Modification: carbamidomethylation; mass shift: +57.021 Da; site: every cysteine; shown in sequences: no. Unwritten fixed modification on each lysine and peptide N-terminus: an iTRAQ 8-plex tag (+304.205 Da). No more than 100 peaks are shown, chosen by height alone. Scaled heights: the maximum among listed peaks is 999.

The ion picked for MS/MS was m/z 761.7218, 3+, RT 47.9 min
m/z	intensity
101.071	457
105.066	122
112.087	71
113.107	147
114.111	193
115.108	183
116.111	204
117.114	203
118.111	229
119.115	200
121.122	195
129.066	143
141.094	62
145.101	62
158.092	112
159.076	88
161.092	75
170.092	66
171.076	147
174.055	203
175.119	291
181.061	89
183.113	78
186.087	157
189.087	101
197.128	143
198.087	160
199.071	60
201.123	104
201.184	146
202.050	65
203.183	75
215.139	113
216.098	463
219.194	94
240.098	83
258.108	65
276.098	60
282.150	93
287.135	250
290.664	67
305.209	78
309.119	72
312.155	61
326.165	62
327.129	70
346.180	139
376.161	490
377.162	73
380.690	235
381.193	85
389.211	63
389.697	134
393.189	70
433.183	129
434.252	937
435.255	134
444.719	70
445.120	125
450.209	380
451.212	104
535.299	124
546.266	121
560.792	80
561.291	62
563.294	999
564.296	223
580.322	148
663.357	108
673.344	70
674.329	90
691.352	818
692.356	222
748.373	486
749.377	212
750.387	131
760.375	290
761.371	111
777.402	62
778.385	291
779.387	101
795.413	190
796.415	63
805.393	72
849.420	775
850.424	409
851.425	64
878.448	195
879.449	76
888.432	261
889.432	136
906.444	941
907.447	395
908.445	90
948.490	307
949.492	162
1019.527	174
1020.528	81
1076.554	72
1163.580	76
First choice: EEQSQITSQVTGQIGW(+31.99)R
ID confidence: high
Modified residues: dioxidation on W16
Monoisotopic mass: 2282.1446 Da
Error: -0.4 ppm
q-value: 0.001
Observed mass: 2282.144 Da
Fragment matches: 101.071 imm. Q; 112.087 imm. R-NH3; 113.107 tag reporter; 114.111 tag reporter; 115.108 tag reporter; 116.111 tag reporter; 117.114 tag reporter; 118.111 tag reporter; 119.115 tag reporter; 121.122 tag reporter; 158.092 y1-NH3+; 159.076 int. TG; 161.092 int. TS-CO; 171.076 int. TS-H2O; 175.119 y1+; 183.113 int. VT-H2O; 186.087 int. GQ; 189.087 int. TS; 197.128 int. IT-H2O; 198.087 int. QS-H2O; 201.123 int. VT; 215.139 int. IT; 216.098 int. QS; 240.098 int. EQ-H2O; 258.108 int. EQ; 276.098 int. GW(+31.99); 282.150 y4++; 287.135 int. TGQ; 305.209 whole tag; 346.180 y5++; 376.161 y2-NH3+; 377.162 y2-NH3+ isotope; 393.189 y2+; 433.183 y3-NH3+; 434.252 b1+; 435.255 b1+ isotope; 450.209 y3+; 451.212 y3+ isotope; 535.299 a2+; 546.266 y4-NH3+; 563.294 b2+; 564.296 b2+ isotope; 663.357 a3+; 673.344 b3-H2O+; 674.329 b3-NH3+; 691.352 b3+; 692.356 b3+ isotope; 748.373 y6+; 749.377 y6+ isotope; 750.387 a4+; 778.385 b4+; 779.387 b4+ isotope; 849.420 y7+; 850.424 y7+ isotope; 851.425 y7+ 2nd isotope; 878.448 a5+; 879.449 a5+ isotope; 888.432 b5-H2O+; 889.432 b5-H2O+ isotope; 906.444 b5+; 907.447 b5+ isotope; 908.445 b5+ 2nd isotope; 948.490 y8+; 949.492 y8+ isotope; 1019.527 b6+; 1020.528 b6+ isotope; 1076.554 y9+; 1163.580 y10+

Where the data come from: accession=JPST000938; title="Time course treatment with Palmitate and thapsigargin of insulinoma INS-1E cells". Sample origin: Rattus rattus. The sample: material: INS-1E insulinoma cells; strain: INS-1E. The digestion used trypsin. The peptide ions were fragmented by HCD; the mass spectrometer was LTQ Orbitrap Velos.